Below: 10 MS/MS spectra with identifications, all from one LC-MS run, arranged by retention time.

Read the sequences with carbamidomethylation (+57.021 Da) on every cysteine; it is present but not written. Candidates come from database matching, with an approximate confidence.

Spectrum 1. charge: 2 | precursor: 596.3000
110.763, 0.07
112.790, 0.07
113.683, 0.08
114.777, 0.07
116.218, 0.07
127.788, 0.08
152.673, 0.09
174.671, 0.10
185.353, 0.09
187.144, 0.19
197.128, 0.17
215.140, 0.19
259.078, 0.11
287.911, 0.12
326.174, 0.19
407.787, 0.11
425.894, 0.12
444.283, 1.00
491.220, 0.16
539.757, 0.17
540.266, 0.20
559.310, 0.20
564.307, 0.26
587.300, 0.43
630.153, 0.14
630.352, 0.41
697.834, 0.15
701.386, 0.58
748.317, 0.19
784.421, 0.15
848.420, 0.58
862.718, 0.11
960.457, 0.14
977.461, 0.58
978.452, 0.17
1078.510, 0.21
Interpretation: LTEM[Oxidation]AADPTVK
Confidence: 99%
Other contenders: -
Molecular formula: C50H86N12O19S; Source protein: Putative enoyl-CoA hydratase echA8 (echA83, A0A0D8FVV3); Protein's organism: Ferrimicrobium acidiphilum
Explained peaks:
444.283,y(4)
977.461,y(9)
848.420,y(8)
701.386,y(7)
587.300,prec-H2O++
630.352,y(6)
1078.510,y(10)
559.310,y(5)
326.174,b(3)-H2O
187.144,a(2)
748.317,b(7)
215.140,b(2)
539.757,y(10)++
197.128,b(2)-H2O
491.220,b(4)
784.421,y(8)-CH4SO

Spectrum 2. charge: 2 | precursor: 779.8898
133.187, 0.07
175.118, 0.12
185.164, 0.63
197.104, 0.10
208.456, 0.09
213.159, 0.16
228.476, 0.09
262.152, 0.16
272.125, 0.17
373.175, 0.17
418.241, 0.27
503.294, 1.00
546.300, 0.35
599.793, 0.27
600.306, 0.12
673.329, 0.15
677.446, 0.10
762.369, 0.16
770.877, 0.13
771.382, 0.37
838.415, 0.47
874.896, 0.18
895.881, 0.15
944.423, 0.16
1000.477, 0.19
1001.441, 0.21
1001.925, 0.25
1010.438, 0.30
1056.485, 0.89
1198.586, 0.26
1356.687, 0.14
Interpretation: GRFPTGGGPNDAGLSR
Confidence: 90%
Other contenders: -
Molecular formula: C65H103N23O22; Source protein: L-glyceraldehyde 3-phosphate reductase (gpr4, A0A0D8FRD9); Protein's organism: Ferrimicrobium acidiphilum
Explained peaks:
503.294,y(5)
1056.485,b(11)
771.382,prec-NH3++
599.793,y(13)++
1198.586,y(13)
1000.477,y(11)
262.152,y(2)
770.877,prec-H2O++
175.118,y(1)
600.306,y(6)-H2O
197.104,b(2)-NH3

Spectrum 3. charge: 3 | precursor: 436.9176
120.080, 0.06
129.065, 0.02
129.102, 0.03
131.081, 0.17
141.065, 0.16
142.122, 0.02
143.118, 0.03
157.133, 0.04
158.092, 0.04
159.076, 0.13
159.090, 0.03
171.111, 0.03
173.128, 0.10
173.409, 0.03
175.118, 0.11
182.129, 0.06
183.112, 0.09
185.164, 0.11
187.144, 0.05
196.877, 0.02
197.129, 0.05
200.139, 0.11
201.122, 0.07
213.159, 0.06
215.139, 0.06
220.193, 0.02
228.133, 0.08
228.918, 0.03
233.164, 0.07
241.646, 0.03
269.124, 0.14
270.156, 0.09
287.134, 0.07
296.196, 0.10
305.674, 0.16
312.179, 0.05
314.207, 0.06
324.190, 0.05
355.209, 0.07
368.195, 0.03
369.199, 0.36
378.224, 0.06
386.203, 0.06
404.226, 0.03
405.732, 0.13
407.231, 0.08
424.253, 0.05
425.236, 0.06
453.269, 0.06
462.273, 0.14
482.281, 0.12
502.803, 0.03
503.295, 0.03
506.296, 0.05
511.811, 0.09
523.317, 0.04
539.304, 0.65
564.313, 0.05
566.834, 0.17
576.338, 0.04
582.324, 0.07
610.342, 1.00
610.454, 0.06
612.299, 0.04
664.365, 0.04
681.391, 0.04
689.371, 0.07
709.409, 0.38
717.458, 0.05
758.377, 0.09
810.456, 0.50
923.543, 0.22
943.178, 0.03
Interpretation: GTQVLTVAGLGHR
Confidence: 99%
Other contenders: -
Molecular formula: C56H97N19O17; Source protein: Coproheme decarboxylase (FEAC_07300, A0A0D8FWF2); Protein's organism: Ferrimicrobium acidiphilum
Explained peaks:
610.342,y(6)
539.304,y(5)
810.456,y(8)
709.409,y(7)
369.199,y(3)
923.543,y(9)
131.081,a(2)
566.834,y(11)-H2O++
141.065,b(2)-H2O
305.674,y(6)++
269.124,b(3)-H2O
462.273,y(9)++
405.732,y(8)++
159.076,b(2)
482.281,y(4)
200.139,internal QV-CO
185.164,internal VL-CO
175.118,y(1)
173.128,internal TV-CO
296.196,internal VLT-H2O
511.811,y(10)++
183.112,internal TV-H2O
270.156,y(5)++
228.133,internal QV
287.134,b(3)
201.122,internal TV
355.209,y(7)++
582.324,b(6)-H2O
453.269,y(9)-H2O++
386.203,b(4)
213.159,internal VL
314.207,internal VLT
215.139,internal LT
187.144,internal LT-CO
197.129,internal LT-H2O
312.179,y(2)
681.391,b(7)-H2O
158.092,y(1)-NH3
241.646,y(4)++
368.195,b(4)-H2O
143.118,internal VA-CO
502.803,y(10)-H2O++
503.295,y(10)-NH3++
171.111,internal VA
129.065,internal AG

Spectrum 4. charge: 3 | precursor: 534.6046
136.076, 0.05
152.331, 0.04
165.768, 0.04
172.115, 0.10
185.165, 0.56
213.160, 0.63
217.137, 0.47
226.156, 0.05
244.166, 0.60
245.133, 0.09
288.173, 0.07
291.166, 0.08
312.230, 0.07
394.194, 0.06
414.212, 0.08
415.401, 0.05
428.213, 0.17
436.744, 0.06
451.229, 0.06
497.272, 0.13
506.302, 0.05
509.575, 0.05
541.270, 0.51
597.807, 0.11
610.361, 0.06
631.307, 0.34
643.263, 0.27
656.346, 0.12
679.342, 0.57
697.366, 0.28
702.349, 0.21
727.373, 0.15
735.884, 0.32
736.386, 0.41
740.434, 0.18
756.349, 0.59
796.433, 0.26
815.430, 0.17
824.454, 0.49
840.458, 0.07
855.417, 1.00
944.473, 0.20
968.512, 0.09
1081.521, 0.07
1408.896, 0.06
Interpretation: MIYLHELAPNEGSK
Confidence: 99%
Other contenders: -
Molecular formula: C71H112N18O22S; Source protein: Large ribosomal subunit protein uL15 (rplO, A0A0D8FX62); Protein's organism: Ferrimicrobium acidiphilum
Explained peaks:
679.342,y(12)++
541.270,y(10)++
217.137,a(2)
736.386,y(13)++ isotope
631.307,y(6)
735.884,y(13)++
702.349,y(7)
944.473,y(9)
815.430,y(8)
727.373,y(13)-NH3++
597.807,y(11)++
245.133,b(2)
291.166,y(3)
414.212,internal YLH
1081.521,y(10)
394.194,b(6)++
451.229,internal HELA
136.076,Imm-Y

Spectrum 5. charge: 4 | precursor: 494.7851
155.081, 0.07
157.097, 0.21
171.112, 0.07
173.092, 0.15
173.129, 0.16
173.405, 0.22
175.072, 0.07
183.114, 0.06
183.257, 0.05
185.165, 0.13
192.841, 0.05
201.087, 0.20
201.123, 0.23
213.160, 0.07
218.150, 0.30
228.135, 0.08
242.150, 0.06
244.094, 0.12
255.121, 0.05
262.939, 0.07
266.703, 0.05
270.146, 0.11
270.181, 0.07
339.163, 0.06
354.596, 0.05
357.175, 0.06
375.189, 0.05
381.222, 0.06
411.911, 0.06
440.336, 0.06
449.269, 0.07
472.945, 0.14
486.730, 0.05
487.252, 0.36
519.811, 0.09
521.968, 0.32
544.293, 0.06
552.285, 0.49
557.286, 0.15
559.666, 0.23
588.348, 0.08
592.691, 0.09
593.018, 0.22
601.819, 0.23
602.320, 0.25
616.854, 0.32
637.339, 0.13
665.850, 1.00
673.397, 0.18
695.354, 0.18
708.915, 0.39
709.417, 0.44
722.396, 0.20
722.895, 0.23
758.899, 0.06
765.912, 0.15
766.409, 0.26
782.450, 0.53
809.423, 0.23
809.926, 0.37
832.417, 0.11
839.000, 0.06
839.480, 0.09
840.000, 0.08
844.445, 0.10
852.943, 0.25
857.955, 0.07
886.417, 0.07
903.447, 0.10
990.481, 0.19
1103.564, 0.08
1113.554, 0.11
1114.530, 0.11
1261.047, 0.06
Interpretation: AEVLFALGHQLQQRPLR
Confidence: 99%
Other contenders: -
Molecular formula: C89H146N28O23; Source protein: Amidohydrolase (FEAC_09210, A0A0D8FWB9); Protein's organism: Ferrimicrobium acidiphilum
Explained peaks:
782.450,y(13)++
709.417,y(12)++ isotope
708.915,y(12)++
616.854,y(10)++
521.968,y(13)+++
559.666,y(14)+++
201.087,b(2)
673.397,y(11)++
173.092,a(2)
472.945,y(12)+++
592.691,y(15)+++
519.811,y(8)++
588.348,y(9)++
449.269,y(11)+++
242.150,internal ALG
839.000,y(14)++

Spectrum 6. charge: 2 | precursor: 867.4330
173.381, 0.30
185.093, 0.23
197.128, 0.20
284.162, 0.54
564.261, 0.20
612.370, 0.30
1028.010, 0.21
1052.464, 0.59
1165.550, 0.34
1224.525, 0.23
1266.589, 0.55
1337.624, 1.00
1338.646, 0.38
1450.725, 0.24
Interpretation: SPVIATIDFDENVDAK
Confidence: 90%
Other contenders: -
Molecular formula: C76H120N18O28; Source protein: Phosphoserine aminotransferase (serC, A0A0D8FYL1); Protein's organism: Ferrimicrobium acidiphilum
Explained peaks:
1337.624,y(12)
1052.464,y(9)
1266.589,y(11)
284.162,b(3)
1165.550,y(10)
1450.725,y(13)
185.093,b(2)
197.128,internal PV

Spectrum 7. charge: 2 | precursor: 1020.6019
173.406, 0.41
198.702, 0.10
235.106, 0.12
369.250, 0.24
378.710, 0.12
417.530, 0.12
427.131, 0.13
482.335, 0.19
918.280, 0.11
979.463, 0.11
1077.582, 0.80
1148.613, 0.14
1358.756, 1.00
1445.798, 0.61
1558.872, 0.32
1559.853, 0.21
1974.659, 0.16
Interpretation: LAALLLSPAIPQAAHGVIER
Confidence: 90%
Other contenders: -
Molecular formula: C93H158N26O25; Source protein: Methionine--tRNA ligase (metG, A0A0D8FYT4); Protein's organism: Ferrimicrobium acidiphilum
Explained peaks:
1358.756,y(13)
1077.582,y(10)
1445.798,y(14)
1558.872,y(15)
369.250,b(4)
482.335,b(5)

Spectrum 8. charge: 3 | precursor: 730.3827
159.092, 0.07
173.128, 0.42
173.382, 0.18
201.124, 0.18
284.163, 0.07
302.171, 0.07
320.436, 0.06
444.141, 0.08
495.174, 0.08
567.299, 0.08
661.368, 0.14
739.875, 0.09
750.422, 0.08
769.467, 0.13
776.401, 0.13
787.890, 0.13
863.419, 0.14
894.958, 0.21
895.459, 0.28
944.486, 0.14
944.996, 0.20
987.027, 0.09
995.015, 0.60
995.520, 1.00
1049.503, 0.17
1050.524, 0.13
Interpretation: TVTVTLNPWKWSDGSAVTAR
Confidence: 90%
Other contenders: -
Molecular formula: C98H153N27O30; Source protein: Bacterial extracellular solute-binding protein (FEAC_02050, A0A0D8FX36); Protein's organism: Ferrimicrobium acidiphilum
Explained peaks:
995.520,b(9)-NH3
995.015,y(18)++
173.128,a(2)
895.459,y(16)++ isotope
894.958,y(16)++
944.996,y(17)++ isotope
201.124,b(2)
1049.503,y(10)
661.368,y(7)
863.419,y(9)
944.486,y(17)++
787.890,y(14)++
159.092,Imm-W
302.171,b(3)
284.163,b(3)-H2O

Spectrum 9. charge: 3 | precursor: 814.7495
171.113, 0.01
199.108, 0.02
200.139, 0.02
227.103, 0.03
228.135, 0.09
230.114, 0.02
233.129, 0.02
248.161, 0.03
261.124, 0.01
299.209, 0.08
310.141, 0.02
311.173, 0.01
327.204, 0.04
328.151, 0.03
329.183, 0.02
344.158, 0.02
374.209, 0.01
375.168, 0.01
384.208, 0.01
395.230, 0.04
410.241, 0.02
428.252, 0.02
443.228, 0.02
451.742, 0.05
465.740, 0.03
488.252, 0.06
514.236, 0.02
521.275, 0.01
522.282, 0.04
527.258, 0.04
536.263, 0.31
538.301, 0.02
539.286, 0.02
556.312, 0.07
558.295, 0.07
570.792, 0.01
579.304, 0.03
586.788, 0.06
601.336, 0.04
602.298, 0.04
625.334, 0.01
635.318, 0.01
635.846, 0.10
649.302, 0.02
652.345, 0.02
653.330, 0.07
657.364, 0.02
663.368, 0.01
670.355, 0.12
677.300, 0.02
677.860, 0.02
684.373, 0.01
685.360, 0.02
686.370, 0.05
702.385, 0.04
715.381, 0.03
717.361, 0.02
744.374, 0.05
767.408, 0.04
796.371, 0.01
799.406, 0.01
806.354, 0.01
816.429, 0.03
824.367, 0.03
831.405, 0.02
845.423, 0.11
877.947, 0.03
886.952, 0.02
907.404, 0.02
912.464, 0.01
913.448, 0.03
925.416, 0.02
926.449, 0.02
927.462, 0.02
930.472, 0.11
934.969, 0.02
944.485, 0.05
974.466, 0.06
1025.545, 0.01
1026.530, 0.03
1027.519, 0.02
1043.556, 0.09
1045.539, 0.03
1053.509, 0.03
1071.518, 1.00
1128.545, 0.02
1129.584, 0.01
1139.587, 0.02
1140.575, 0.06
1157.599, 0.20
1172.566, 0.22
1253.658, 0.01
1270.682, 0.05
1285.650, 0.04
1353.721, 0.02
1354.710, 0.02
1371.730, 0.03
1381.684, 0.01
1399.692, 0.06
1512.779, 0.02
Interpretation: LGGVTQNPYLNLTPETWYFTK
Confidence: 99%
Other contenders: -
Molecular formula: C115H168N26O33; Source protein: Periplasmic oligopeptide-binding protein (oppA, A0A0D8FXN5); Protein's organism: Ferrimicrobium acidiphilum
Explained peaks:
1071.518,y(8)
536.263,y(8)++
1172.566,y(9)
1157.599,b(11)
670.355,b(7)
930.472,b(9)
845.423,y(6)
228.135,b(3)
1043.556,b(10)
299.209,a(4)
556.312,b(6)
653.330,b(7)-NH3
558.295,y(4)
488.252,internal NPYL
1399.692,y(11)
1140.575,b(11)-NH3
974.466,y(7)
586.788,y(9)++
1270.682,b(12)
744.374,y(5)
1285.650,y(10)
327.204,b(4)
395.230,y(3)
767.408,b(8)
702.385,internal PYLNLT
601.336,internal PYLNL
527.258,y(8)-H2O++
913.448,b(9)-NH3
877.947,y(14)-H2O++
227.103,internal PE
1053.509,y(8)-H2O
824.367,internal PETWYF
328.151,internal TPE
1371.730,b(13)
1026.530,b(10)-NH3
248.161,y(2)
1354.710,b(13)-NH3
329.183,internal VTQ
443.228,internal VTQN
200.139,a(3)
538.301,b(6)-H2O
199.108,internal TP
652.345,b(7)-H2O
677.300,internal PETWY
428.252,b(5)
1512.779,y(12)
410.241,b(5)-H2O
1139.587,b(11)-H2O
539.286,b(6)-NH3
230.114,internal TQ
934.969,y(15)-H2O++
233.129,internal PY-CO
886.952,y(14)++
344.158,internal TQN
514.236,internal PETW
310.141,internal TPE-H2O
1353.721,b(13)-H2O
912.464,b(9)-H2O
1253.658,b(12)-NH3
171.113,b(2)
1025.545,b(10)-H2O
1381.684,y(11)-H2O
261.124,internal PY
311.173,internal VTQ-H2O
375.168,internal NPY
374.209,internal PYL

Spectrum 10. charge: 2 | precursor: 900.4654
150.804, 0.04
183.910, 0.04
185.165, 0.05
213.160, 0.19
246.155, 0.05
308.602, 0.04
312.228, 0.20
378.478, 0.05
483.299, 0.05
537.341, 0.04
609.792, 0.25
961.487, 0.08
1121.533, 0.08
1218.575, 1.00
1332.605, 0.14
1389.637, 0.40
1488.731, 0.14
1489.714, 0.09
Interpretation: VLVVGNPCNTNCLIAR
Confidence: 99%
Other contenders: -
Molecular formula: C75H130N24O23S2; Source protein: Malate dehydrogenase (mdh, A0A0D8FV66); Protein's organism: Ferrimicrobium acidiphilum
Explained peaks:
1218.575,y(10)
1389.637,y(12)
609.792,y(10)++
312.228,b(3)
213.160,b(2)
1332.605,y(11)
1488.731,y(13)
961.487,y(8)
1121.533,y(9)
246.155,y(2)
185.165,a(2)

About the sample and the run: The sample analysed here came from Ferrimicrobium acidiphilum DSM 19497. Proteins were proteolysed with trypsin. MS instrument: Orbitrap Fusion | fragmentation: HCD.